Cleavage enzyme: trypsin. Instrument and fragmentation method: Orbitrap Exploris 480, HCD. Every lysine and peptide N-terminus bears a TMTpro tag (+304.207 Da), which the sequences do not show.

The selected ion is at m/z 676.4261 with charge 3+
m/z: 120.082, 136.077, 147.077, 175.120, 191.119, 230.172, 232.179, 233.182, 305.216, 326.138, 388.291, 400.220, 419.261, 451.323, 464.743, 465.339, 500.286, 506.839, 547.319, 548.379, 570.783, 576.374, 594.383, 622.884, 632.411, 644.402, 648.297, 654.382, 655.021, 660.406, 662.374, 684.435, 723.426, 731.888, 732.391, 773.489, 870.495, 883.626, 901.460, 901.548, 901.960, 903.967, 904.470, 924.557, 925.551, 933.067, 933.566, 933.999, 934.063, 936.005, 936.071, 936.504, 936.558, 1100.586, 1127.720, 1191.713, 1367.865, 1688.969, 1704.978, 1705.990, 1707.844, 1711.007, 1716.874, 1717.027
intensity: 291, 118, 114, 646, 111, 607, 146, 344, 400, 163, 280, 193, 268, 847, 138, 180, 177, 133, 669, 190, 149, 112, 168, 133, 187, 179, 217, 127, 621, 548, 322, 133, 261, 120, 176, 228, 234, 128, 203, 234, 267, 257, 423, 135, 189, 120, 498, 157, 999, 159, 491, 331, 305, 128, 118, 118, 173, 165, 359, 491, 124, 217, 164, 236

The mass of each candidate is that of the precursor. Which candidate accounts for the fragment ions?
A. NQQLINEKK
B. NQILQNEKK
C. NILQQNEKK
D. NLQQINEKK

Answer: B

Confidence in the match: confident
Peak labels: 451.323 -> y1 | 547.319 -> b2 | 660.406 -> b3 | 305.216 -> whole tag | 419.261 -> b1 | 901.548 -> b5 | 773.489 -> b4 | 632.411 -> a3 | 1367.865 -> y6 | 506.839 -> y3^2 | 684.435 -> y6^2 | 883.626 -> y2